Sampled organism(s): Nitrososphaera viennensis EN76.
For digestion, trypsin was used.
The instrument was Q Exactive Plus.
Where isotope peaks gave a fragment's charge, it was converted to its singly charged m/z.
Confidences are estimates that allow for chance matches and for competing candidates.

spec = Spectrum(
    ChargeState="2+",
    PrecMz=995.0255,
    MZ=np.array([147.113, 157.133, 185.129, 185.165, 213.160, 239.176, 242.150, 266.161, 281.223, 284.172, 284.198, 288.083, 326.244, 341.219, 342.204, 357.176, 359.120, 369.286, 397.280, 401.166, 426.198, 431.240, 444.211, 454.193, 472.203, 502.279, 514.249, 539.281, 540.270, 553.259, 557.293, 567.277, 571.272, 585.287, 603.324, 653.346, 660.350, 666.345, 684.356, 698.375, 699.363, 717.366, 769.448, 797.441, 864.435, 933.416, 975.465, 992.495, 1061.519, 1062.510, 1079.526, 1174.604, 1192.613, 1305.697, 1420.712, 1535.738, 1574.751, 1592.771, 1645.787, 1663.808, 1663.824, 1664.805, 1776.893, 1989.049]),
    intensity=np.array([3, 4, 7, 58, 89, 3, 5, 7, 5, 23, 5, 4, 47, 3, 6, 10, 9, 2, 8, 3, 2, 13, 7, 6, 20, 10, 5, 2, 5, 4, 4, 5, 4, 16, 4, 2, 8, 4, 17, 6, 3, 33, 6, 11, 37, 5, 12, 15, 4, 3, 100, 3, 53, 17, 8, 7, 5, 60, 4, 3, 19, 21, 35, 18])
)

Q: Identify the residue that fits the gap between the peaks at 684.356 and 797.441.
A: Observed difference: 113.085. Matching residue: leucine or isoleucine (L/I). Residue mass: 113.084.

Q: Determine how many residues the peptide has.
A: The peptide has 19 residues.

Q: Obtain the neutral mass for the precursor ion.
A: 1988.036 Da, from (m/z − 1.00728) × 2.

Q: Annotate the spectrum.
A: y1 +K (147.11); y2 +H (284.17); y3 +F (431.24); y4 +A (502.28); y5 +T (603.32); y6 +G (660.35); y7 +G (717.37); y8 +F (864.44); y9 +Q (992.50); y10 +S (1079.53); y10^2 (540.27); y11 +L (1192.61); y12 +L (1305.70); y12^2 (653.35); y13 +D (1420.71); y14 +D (1535.74); y15 +G (1592.77); y16 +A (1663.81); y17 +L (1776.89); b2 +LV (213.16); b3 +L (326.24); b4 +A (397.28); b7 +GDD (684.36); b8 +L (797.44); y2-H2O (266.16); y7-H2O (699.36); y9-NH3 (975.47); y10-H2O (1061.52); y10-NH3 (1062.51); y11-H2O (1174.60); y15-H2O (1574.75); y16-H2O (1645.79); b7-H2O (666.35); a2 (185.17); a4 (369.29); a8 (769.45); p (1989.05); int(LA-CO) (157.13); int(LA) (185.13); int(LAG) (242.15); int(VLA) (284.20); int(GDD) (288.08); int(VLAG) (341.22); int(DLL) (342.20); int(LAGD) (357.18); int(AGDD) (359.12); int(GDDL) (401.17)

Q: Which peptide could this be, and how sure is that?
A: LVLAGDDLLSQFGGTAFHK
Confidence: high
Alternative assignments: nothing close

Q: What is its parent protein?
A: Putative myo-inositol-1-phosphate synthase (NVIE_008100, A0A060HP99), residues 170 to 188.

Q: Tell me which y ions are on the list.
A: y1, y2, y3, y4, y5, y6, y7, y8, y9, y10, y11, y12, y13, y14, y15, y16 and y17.